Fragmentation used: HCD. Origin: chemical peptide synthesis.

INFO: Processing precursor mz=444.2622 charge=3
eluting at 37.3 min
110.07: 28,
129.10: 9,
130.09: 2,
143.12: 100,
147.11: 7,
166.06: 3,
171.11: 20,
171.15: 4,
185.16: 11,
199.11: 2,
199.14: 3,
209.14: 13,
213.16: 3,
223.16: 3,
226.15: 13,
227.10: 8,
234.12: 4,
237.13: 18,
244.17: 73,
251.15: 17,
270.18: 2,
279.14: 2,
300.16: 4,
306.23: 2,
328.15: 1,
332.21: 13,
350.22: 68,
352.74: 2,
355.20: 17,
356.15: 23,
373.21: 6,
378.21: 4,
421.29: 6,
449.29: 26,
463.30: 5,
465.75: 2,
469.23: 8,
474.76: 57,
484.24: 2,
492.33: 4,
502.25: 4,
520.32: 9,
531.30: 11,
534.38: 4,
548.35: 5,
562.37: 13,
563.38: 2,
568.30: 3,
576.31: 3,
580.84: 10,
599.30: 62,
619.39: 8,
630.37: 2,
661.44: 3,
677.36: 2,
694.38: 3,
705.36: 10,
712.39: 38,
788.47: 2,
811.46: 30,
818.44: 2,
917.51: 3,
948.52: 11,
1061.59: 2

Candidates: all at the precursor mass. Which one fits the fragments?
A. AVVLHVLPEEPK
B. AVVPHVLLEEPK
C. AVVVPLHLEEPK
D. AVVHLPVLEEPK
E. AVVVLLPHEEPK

A, sequence AVVLHVLPEEPK. Ion matches (b and y): 18 for A, 10 for B, 10 for C, 12 for D and 10 for E.

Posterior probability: 99%
Interpreted peaks:
147.11  y1 +K
244.17  y2 +P
373.21  y3 +E
502.25  y4 +E
599.30  y5 +P
300.16  y5²⁺
712.39  y6 +L
811.46  y7 +V
948.52  y8 +H
474.76  y8²⁺
1061.59  y9 +L
531.30  y9²⁺
580.84  y10²⁺ +V
630.37  y11²⁺ +V
171.11  b2 +AV
270.18  b3 +V
520.32  b5 +LH
619.39  b6 +V
129.10  y1-H2O
130.09  y1-NH3
226.15  y2-H2O
355.20  y3-H2O
484.24  y4-H2O
694.38  y6-H2O
465.75  y8-H2O²⁺
143.12  a2
492.33  a5
171.15  internal VV-CO
185.16  internal VL-CO
199.11  internal PE-CO
199.14  internal VV
209.14  internal HV-CO
213.16  internal VL
223.16  internal LH-CO
227.10  internal PE
237.13  internal HV
251.15  internal LH
350.22  internal VLH
356.15  internal PEE
449.29  internal VVLH
463.30  internal LHVL
469.23  internal LPEE
110.07  Imm-H